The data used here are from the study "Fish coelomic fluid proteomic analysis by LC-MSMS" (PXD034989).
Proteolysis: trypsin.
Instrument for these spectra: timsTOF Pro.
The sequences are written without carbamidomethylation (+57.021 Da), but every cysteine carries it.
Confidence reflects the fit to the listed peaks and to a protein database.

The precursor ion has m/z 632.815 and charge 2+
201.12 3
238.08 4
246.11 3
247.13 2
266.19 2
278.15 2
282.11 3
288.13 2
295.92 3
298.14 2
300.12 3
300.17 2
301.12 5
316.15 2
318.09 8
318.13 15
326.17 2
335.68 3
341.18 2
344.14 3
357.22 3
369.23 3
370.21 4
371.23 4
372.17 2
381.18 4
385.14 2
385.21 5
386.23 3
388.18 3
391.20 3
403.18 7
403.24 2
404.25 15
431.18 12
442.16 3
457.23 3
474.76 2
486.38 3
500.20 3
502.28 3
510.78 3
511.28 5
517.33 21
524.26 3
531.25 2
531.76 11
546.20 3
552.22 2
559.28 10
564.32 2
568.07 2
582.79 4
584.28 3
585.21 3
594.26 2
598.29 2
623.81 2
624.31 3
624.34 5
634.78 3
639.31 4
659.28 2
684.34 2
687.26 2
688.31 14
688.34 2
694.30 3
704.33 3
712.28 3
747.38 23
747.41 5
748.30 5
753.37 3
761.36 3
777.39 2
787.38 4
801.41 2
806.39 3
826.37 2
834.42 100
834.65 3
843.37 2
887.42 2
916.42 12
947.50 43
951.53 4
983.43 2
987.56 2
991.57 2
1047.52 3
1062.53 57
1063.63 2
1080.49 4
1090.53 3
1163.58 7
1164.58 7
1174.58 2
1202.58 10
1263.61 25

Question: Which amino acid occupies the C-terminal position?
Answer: That is lysine (K).

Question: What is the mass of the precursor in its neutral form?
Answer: 1263.615 Da [(m/z − 1.00728) × 2].

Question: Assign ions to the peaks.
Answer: y3 +KEK at 404.25, y4 +L at 517.33, y6 +DD at 747.38, y7 +S at 834.42, y8 +I at 947.50, y9 +D at 1062.53, y9(2+) at 531.76, y10 +T at 1163.58, b3 +TTD at 318.13, b7 at 748.30, y3-H2O at 386.23, b3-H2O at 300.12, b8-H2O at 843.37, precursor-H2O(2+) at 623.81, precursor-NH3(2+) at 624.31, internal IS at 201.12, internal DIS at 316.15, internal DDL at 344.14, internal LKE at 371.23, internal DISD at 431.18, y10 13C at 1164.58

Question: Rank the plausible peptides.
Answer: TTDISDDLKEK (confidence 0.99)

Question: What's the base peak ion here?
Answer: Peak m/z 834.42 -> y7: the last 7 residues (SDDLKEK), charge 1+.

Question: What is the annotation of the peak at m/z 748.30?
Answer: m/z 748.30 is assigned as b7, that is, the first 7 residues (TTDISDD), charge 1+.

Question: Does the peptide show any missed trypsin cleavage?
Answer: 1 missed: after K9.